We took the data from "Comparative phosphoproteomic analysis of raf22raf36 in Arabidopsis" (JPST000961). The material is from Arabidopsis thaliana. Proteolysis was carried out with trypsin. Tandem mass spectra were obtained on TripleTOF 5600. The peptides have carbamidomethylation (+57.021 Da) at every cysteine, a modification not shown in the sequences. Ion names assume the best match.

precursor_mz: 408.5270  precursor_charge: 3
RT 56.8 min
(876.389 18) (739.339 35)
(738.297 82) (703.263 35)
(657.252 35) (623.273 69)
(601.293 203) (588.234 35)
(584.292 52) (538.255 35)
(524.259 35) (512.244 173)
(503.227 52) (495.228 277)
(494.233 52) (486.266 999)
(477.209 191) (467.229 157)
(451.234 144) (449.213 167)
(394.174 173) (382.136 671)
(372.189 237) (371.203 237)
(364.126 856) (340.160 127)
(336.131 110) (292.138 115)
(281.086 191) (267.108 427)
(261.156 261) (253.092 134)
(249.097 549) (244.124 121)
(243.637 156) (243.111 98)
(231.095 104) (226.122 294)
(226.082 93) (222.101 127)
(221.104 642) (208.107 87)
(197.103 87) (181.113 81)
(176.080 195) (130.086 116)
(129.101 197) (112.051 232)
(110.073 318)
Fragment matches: y2 +NK 261.156, y4 +PQ 486.266, y4++ 243.637, y5 +D 601.293, b2 +EH 267.108, b3 +D 382.136, b5 +LQ 623.273, b6 +D 738.297, y1-H2O 129.101, y1-NH3 130.086, y3-H2O 371.203, y3-NH3 372.189, b2-H2O 249.097, b3-H2O 364.126, b4-H2O 477.209, int. QN 243.111, int. HD 253.092, int. PQN 340.160, int. HDLQ 494.233, imm(H) 110.073
Putative peptide: EHDLQDPQNK, 0.99
Modified residues: none | Share of listed intensity explained: 61% | Cleavages seen: 5 of 9 | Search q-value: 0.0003 | Order not shown by the fragments: E1-H2, L4-Q5, P7-Q8, N9-K10